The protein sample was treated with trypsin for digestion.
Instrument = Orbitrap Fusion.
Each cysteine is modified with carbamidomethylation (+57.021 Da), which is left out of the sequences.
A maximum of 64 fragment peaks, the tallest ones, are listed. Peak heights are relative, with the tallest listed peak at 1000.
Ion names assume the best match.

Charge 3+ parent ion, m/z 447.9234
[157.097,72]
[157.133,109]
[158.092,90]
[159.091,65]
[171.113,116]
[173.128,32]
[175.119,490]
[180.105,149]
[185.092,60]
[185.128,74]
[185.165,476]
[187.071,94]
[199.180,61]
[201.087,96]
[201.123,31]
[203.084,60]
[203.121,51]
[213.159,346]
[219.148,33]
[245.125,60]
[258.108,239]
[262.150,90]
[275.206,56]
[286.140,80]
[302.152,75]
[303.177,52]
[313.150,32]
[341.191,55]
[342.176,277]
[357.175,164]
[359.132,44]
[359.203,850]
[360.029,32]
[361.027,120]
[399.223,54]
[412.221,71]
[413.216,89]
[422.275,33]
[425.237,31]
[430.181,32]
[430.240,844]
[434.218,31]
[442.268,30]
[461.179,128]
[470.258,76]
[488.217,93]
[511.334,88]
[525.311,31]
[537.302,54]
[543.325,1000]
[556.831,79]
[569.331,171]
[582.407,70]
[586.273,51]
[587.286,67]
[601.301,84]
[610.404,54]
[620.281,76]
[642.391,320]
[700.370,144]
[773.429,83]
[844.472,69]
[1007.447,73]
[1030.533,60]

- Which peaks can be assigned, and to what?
  y(5) = 543.325; y(3) = 359.203; y(4) = 430.240; y(1) = 175.119; a(2) = 185.165; b(2) = 213.159; y(6) = 642.391; y(3)-NH3 = 342.176; GEA internal = 258.108; b(6) = 569.331; VGEA internal = 357.175; y(3)^2 = 180.105; b(7) = 700.370; LA-CO internal = 157.133; EA internal = 201.087; GE internal = 187.071; y(2) = 262.150; y(1)-NH3 = 158.092; y(4)-NH3 = 413.216; y(7) = 773.429; VGE internal = 286.140; AMV internal = 302.152; LA internal = 185.128; VG internal = 157.097; y(8) = 844.472; y(2)-NH3 = 245.125; PS internal = 185.092; y(10) = 1030.533; AM internal = 203.084; y(3)-H2O = 341.191; LVGE internal = 399.223; y(5)-H2O = 525.311

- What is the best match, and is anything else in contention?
  - VLVGEAMVLAPSR 0.99